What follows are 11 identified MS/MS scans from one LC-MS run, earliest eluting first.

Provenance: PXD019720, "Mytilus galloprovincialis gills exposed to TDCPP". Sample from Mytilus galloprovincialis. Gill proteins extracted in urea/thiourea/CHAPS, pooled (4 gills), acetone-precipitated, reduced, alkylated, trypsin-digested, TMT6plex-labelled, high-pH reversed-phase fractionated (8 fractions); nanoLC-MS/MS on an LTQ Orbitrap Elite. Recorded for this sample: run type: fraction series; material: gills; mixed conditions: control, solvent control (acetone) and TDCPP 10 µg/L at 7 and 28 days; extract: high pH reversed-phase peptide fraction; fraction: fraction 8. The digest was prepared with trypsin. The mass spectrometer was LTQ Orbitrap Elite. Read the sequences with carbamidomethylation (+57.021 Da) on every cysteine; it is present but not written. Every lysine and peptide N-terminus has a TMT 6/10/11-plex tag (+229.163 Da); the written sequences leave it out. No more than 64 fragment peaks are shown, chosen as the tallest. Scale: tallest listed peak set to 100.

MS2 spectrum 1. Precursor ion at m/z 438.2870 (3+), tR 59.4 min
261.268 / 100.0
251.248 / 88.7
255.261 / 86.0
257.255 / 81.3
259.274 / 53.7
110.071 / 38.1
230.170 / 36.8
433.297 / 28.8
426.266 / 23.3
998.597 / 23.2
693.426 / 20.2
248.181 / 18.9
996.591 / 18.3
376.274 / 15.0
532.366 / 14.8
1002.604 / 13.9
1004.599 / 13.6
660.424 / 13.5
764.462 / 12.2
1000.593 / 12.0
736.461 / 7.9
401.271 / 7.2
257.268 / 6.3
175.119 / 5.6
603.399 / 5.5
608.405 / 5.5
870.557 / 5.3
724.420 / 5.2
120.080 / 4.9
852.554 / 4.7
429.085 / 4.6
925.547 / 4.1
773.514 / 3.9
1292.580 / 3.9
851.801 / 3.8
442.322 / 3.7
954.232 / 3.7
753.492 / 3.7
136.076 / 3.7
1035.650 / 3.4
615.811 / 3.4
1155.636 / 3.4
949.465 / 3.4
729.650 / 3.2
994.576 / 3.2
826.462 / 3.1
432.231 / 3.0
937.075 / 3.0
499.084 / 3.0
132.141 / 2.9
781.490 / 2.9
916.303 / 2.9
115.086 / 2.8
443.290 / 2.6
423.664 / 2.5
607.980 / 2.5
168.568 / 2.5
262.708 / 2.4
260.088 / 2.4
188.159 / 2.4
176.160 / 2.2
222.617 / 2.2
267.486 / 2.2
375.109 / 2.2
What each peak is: 376.274 = y(1)+, 433.297 = y(2)+, 532.366 = y(3)+, 603.399 = y(4)+, 660.424 = y(5)+, 773.514 = y(6)+, 870.557 = y(7)+, 443.290 = b(2)+, 781.490 = b(6)+, 426.266 = b(2)-NH3+, 693.426 = b(5)-NH3+, 764.462 = b(6)-NH3+, 753.492 = a(6)+, 230.170 = tag ion
Peptide call: GRPLGAVGK (prob. 99%)
Modifications: only the fixed ones | Precursor error: -0.1 ppm | Bonds covered: 7 of 8 | Neutral mass: 1311.839 Da | Residues whose order the peaks leave open: G1-R2

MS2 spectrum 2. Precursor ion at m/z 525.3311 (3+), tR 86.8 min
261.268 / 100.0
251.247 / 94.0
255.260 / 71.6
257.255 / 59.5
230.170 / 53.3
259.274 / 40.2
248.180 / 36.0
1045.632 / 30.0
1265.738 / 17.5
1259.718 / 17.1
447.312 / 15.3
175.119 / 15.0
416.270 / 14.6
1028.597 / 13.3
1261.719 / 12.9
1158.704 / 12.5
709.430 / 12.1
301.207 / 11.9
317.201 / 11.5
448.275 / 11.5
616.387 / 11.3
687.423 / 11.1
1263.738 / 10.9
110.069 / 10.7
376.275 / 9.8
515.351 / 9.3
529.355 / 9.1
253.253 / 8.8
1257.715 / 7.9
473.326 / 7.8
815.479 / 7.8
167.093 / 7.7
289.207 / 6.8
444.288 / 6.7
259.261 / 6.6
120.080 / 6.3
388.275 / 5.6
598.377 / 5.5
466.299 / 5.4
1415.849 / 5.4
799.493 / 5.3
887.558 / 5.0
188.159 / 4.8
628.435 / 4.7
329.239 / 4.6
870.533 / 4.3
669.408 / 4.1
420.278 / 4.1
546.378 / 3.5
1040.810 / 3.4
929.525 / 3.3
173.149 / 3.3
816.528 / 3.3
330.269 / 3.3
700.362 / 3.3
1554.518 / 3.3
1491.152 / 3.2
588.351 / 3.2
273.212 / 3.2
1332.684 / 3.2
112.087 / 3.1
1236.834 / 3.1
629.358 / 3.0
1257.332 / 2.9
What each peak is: 175.119 = y(1)+, 816.528 = y(5)+, 887.558 = y(6)+, 444.288 = y(6)++, 1045.632 = y(8)+, 1158.704 = y(9)+, 317.201 = b(1)+, 416.270 = b(2)+, 529.355 = b(3)+, 616.387 = b(4)+, 687.423 = b(5)+, 815.479 = b(7)+, 929.525 = b(8)+, 515.351 = y(2)-NH3+, 628.435 = y(3)-NH3+, 799.493 = y(5)-NH3+, 870.533 = y(6)-NH3+, 1028.597 = y(8)-NH3+, 598.377 = b(4)-H2O+, 669.408 = b(5)-H2O+, 289.207 = a(1)+, 388.275 = a(2)+, 112.087 = imm(R-NH3), 230.170 = tag ion
Peptide call: SVISAAGNLKR (prob. 99%)
Modifications: only the fixed ones | Precursor error: -0.2 ppm | Bonds covered: 9 of 10 | Neutral mass: 1572.971 Da | Residues whose order the peaks leave open: L9-K10

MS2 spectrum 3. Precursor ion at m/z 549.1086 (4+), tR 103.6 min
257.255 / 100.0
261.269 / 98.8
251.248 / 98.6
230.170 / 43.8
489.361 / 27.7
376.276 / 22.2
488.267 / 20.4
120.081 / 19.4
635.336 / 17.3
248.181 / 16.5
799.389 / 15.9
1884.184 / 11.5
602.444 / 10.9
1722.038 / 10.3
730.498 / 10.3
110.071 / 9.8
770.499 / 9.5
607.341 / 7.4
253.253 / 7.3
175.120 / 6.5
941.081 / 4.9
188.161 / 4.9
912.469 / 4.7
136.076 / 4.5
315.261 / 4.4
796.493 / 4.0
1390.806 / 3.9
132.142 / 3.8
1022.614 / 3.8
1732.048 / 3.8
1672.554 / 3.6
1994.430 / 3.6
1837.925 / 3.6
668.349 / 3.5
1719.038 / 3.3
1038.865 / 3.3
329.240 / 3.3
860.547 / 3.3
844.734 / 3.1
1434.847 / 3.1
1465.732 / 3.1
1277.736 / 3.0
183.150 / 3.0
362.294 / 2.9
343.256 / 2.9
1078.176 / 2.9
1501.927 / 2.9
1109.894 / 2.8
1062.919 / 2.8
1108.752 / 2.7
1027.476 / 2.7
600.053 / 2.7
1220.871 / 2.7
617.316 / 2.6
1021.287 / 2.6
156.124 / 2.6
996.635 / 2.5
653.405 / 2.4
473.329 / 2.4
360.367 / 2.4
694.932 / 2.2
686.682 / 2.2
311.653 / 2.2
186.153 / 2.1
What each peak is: 376.276 = y(1)+, 489.361 = y(2)+, 602.444 = y(3)+, 730.498 = y(4)+, 1022.614 = y(6)+, 343.256 = b(1)+, 796.493 = b(7)++, 315.261 = a(1)+, 136.076 = imm(Y), 230.170 = tag ion
Peptide call: LKNKYEQIIK (prob. 90%)
Modifications: only the fixed ones | Precursor error: -0.7 ppm | Bonds covered: 6 of 9 | Neutral mass: 2192.405 Da | Residues whose order the peaks leave open: K2-K4, Y5-E6

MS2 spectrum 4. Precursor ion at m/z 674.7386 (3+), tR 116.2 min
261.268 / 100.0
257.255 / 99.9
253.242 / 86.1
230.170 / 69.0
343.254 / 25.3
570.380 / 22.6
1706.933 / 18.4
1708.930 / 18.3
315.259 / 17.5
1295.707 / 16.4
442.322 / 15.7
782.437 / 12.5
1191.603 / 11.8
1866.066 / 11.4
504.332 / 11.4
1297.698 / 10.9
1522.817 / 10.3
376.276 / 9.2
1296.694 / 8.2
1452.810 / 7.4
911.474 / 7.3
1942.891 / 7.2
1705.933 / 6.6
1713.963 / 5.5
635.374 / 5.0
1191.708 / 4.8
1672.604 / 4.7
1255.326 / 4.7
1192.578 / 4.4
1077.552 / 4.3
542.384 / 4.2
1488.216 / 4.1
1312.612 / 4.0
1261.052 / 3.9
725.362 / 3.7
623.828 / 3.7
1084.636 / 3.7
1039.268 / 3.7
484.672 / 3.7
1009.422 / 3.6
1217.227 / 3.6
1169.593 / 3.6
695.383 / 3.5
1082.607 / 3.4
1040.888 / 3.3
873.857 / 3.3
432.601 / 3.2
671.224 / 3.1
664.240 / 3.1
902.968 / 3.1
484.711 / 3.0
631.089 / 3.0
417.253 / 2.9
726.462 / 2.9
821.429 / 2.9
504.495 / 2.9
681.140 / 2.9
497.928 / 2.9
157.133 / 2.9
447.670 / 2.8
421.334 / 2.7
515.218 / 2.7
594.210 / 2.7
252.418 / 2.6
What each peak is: 376.276 = y(1)+, 504.332 = y(2)+, 635.374 = y(3)+, 782.437 = y(4)+, 911.474 = y(5)+, 1452.810 = y(8)+, 343.254 = b(1)+, 442.322 = b(2)+, 570.380 = b(3)+, 315.259 = a(1)+, 542.384 = a(3)+, 230.170 = tag ion
Peptide call: LVQPSKEFMQK (prob. 99%)
Modifications: only the fixed ones | Precursor error: -0.6 ppm | Bonds covered: 8 of 10 | Neutral mass: 2021.194 Da | Residues whose order the peaks leave open: P4-K6

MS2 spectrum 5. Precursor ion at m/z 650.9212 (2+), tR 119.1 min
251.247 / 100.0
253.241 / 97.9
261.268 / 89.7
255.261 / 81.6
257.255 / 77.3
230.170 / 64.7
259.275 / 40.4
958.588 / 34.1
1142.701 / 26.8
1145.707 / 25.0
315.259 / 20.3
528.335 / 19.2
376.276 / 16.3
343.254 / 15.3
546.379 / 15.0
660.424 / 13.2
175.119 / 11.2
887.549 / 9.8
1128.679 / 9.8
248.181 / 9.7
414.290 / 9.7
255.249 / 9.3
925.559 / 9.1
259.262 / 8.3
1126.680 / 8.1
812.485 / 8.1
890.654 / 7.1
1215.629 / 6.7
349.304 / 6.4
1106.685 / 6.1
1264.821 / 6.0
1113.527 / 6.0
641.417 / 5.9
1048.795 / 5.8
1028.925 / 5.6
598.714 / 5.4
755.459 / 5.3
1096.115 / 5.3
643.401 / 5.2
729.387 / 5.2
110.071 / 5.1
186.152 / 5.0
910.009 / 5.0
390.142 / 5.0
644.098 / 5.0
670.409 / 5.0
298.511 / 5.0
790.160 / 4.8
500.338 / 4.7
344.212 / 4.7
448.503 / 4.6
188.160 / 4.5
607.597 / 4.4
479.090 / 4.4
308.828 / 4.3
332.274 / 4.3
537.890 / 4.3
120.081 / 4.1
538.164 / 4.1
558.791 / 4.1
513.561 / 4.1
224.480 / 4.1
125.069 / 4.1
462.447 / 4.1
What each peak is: 376.276 = y(1)+, 546.379 = y(3)+, 660.424 = y(4)+, 887.549 = y(6)+, 958.588 = y(7)+, 343.254 = b(1)+, 414.290 = b(2)+, 528.335 = b(3)+, 641.417 = b(4)+, 755.459 = b(5)+, 812.485 = b(6)+, 925.559 = b(7)+, 643.401 = y(4)-NH3+, 315.259 = a(1)+, 500.338 = a(3)+, 230.170 = tag ion
Peptide call: IANLNGLK (prob. 99%)
Modifications: only the fixed ones | Precursor error: -0.1 ppm | Bonds covered: 7 of 7 | Neutral mass: 1299.828 Da | Residues whose order the peaks leave open: none

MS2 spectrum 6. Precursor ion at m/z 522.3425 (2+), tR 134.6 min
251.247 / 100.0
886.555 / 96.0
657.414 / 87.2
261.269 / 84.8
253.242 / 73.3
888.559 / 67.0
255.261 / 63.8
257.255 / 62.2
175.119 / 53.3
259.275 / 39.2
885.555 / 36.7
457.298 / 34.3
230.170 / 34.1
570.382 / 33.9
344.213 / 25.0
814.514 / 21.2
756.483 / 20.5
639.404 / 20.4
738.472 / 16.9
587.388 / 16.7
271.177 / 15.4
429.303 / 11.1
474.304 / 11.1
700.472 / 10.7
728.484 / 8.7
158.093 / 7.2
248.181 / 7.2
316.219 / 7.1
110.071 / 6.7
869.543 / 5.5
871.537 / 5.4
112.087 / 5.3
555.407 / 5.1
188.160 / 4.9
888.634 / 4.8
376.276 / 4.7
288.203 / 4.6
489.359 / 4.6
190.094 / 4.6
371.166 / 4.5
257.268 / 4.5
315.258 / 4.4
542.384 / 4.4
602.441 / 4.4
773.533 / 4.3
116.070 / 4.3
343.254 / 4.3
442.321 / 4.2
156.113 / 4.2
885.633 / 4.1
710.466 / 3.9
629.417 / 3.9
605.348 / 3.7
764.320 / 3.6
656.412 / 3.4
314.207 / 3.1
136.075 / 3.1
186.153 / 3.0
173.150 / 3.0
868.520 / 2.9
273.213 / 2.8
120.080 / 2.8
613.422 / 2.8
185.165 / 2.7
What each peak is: 175.119 = y(1)+, 288.203 = y(2)+, 474.304 = y(4)+, 587.388 = y(5)+, 700.472 = y(6)+, 344.213 = b(1)+, 457.298 = b(2)+, 570.382 = b(3)+, 657.414 = b(4)+, 756.483 = b(5)+, 158.093 = y(1)-NH3+, 271.177 = y(2)-NH3+, 639.404 = b(4)-H2O+, 738.472 = b(5)-H2O+, 316.219 = a(1)+, 429.303 = a(2)+, 542.384 = a(3)+, 629.417 = a(4)+, 728.484 = a(5)+, 314.207 = int. ILS, 112.087 = imm(R-NH3), 230.170 = tag ion
Peptide call: NILSVLR (prob. 98%)
Modifications: only the fixed ones | Precursor error: +0.3 ppm | Bonds covered: 6 of 6 | Neutral mass: 1042.670 Da | Residues whose order the peaks leave open: none

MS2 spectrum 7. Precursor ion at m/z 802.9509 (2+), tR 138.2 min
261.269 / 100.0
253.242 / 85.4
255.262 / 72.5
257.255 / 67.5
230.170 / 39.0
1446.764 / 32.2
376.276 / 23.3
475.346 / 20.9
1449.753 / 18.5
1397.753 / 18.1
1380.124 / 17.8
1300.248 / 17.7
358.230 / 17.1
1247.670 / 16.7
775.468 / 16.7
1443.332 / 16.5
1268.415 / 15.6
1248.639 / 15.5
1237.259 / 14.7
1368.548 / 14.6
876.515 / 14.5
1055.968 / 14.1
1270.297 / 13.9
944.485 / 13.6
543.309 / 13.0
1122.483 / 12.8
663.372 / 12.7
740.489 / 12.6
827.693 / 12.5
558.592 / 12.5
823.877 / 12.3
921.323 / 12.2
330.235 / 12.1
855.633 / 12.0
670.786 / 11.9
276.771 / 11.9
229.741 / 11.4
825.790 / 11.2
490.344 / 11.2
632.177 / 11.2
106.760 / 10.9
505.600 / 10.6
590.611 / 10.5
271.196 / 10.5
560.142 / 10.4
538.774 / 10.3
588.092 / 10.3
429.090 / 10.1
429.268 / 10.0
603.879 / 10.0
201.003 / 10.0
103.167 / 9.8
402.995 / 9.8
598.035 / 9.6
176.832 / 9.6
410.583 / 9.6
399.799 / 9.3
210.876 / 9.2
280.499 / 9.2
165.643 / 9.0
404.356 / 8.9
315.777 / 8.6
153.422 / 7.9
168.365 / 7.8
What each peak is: 376.276 = y(1)+, 475.346 = y(2)+, 775.468 = y(4)+, 876.515 = y(5)+, 1247.670 = y(8)+, 358.230 = b(1)+, 429.268 = b(2)+, 543.309 = b(3)+, 944.485 = b(6)+, 330.235 = a(1)+, 230.170 = tag ion
Peptide call: QANWTNWVK (prob. 90%)
Modifications: only the fixed ones | Precursor error: -0.3 ppm | Bonds covered: 8 of 8 | Neutral mass: 1603.887 Da | Residues whose order the peaks leave open: none

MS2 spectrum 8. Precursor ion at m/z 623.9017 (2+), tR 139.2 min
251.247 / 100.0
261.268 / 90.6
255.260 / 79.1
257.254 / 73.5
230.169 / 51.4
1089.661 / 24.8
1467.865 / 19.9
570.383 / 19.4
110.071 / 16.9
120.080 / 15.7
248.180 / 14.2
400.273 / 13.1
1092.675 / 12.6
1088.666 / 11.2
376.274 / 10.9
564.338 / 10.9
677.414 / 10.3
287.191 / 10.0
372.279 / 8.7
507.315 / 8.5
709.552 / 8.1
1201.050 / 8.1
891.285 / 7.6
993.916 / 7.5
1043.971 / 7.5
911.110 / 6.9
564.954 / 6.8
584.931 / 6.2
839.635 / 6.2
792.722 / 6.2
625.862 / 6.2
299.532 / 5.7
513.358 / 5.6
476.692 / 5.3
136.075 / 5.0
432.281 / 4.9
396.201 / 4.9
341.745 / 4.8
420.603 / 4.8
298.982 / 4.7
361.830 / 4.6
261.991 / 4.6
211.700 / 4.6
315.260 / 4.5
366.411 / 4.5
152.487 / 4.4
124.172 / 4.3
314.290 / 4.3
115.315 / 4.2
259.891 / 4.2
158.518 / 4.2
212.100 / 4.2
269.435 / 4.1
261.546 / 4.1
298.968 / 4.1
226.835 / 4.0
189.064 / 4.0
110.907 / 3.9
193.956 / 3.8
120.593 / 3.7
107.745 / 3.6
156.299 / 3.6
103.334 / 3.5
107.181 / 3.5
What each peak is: 376.274 = y(1)+, 507.315 = y(2)+, 564.338 = y(3)+, 677.414 = y(4)+, 287.191 = b(1)+, 400.273 = b(2)+, 513.358 = b(3)+, 570.383 = b(4)+, 372.279 = a(2)+, 230.169 = tag ion
Peptide call: GILGIGMK (prob. 90%)
Modifications: only the fixed ones | Precursor error: +0.3 ppm | Bonds covered: 7 of 7 | Neutral mass: 1245.789 Da | Residues whose order the peaks leave open: none

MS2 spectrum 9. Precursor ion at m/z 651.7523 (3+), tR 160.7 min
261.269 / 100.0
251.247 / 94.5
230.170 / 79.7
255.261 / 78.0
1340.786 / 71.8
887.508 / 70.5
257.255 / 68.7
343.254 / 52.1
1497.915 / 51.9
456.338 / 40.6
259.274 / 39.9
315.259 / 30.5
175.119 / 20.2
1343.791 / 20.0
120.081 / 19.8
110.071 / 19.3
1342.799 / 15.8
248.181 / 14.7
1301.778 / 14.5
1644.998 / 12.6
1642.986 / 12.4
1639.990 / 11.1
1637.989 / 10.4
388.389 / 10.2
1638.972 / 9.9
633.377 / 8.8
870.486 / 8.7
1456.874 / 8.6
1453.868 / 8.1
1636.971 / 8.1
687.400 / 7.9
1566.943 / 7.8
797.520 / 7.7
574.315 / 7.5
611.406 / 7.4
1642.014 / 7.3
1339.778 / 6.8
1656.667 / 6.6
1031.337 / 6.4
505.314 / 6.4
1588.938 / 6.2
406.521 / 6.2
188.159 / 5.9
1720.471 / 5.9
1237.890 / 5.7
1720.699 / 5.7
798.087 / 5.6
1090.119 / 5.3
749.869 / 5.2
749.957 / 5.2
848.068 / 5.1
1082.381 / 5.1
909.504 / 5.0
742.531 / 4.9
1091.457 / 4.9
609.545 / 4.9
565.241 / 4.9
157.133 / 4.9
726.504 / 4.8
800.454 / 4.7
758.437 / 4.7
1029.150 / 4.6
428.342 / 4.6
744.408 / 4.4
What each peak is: 175.119 = y(1)+, 887.508 = y(8)+, 1301.778 = y(10)+, 1497.915 = y(12)+, 343.254 = b(1)+, 456.338 = b(2)+, 870.486 = y(8)-NH3+, 315.259 = a(1)+, 428.342 = a(2)+, 611.406 = int. PVGK, 120.081 = imm(F), 230.170 = tag ion
Peptide call: ILPVGKPAIGNFLR (prob. 90%)
Modifications: only the fixed ones | Precursor error: +0.5 ppm | Bonds covered: 5 of 13 | Neutral mass: 1952.235 Da | Residues whose order the peaks leave open: P3-V4, G5-K6, P7-L13

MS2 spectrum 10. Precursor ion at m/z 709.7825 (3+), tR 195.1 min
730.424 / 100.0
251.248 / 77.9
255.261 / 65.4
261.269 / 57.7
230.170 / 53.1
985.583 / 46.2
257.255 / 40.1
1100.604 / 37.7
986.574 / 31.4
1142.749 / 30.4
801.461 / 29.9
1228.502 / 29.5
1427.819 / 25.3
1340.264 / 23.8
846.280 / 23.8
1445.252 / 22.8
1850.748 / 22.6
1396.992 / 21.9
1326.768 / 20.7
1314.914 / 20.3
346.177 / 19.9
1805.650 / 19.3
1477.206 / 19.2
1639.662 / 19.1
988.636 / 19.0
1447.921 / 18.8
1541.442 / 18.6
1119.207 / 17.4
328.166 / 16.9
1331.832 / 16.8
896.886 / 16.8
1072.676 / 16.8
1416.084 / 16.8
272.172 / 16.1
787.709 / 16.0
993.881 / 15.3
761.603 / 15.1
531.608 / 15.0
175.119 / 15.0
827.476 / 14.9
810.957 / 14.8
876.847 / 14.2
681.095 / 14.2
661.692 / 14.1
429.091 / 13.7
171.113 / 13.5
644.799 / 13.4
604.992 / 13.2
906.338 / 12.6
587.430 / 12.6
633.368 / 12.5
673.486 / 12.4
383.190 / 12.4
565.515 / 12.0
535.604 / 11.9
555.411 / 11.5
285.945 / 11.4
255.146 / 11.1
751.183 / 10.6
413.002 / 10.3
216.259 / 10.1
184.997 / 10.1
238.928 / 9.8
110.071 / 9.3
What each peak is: 175.119 = y(1)+, 272.172 = y(2)+, 633.368 = y(5)+, 730.424 = y(6)+, 801.461 = y(7)+, 985.583 = y(9)+, 1100.604 = y(10)+, 1326.768 = y(12)+, 1427.819 = y(13)+, 587.430 = b(1)+, 1142.749 = b(6)+, 255.146 = y(2)-NH3+, 328.166 = int. PTF-H2O, 346.177 = int. PTF, 230.170 = tag ion
Peptide call: KLTILDALAPTFIPR (prob. 99%)
Modifications: only the fixed ones | Precursor error: +1.1 ppm | Bonds covered: 10 of 14 | Neutral mass: 2126.326 Da | Residues whose order the peaks leave open: A7-L8, T11-I13

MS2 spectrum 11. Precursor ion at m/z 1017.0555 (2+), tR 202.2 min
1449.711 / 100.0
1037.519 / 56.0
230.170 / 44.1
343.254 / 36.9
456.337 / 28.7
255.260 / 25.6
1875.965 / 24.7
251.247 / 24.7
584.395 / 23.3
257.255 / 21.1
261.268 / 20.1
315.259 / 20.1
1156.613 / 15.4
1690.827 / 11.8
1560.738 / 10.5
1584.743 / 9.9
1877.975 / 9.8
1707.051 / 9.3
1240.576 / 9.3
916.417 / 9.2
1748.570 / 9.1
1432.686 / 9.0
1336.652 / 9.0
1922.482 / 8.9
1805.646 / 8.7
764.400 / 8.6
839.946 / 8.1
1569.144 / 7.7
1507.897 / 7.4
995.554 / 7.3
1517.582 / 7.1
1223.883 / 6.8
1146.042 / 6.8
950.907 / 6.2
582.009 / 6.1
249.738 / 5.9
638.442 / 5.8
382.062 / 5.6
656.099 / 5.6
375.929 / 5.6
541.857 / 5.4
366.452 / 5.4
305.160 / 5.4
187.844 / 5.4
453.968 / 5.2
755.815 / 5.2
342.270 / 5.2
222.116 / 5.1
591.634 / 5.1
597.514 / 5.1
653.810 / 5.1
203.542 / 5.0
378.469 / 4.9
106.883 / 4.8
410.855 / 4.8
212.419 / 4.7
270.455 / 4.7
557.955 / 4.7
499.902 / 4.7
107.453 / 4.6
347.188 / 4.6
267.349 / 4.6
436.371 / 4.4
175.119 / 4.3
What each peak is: 175.119 = y(1)+, 764.400 = y(7)+, 1037.519 = y(9)+, 1449.711 = y(13)+, 1690.827 = y(15)+, 343.254 = b(1)+, 456.337 = b(2)+, 584.395 = b(3)+, 1156.613 = b(8)+, 305.160 = y(2)-NH3+, 1432.686 = y(13)-NH3+, 1560.738 = y(14)-NH3+, 315.259 = a(1)+, 230.170 = tag ion
Peptide call: LLQPLSDCISAAVNFR (prob. 90%)
Modifications: only the fixed ones | Precursor error: -0.7 ppm | Bonds covered: 7 of 15 | Neutral mass: 2032.096 Da | Residues whose order the peaks leave open: P4-D7, S10-F15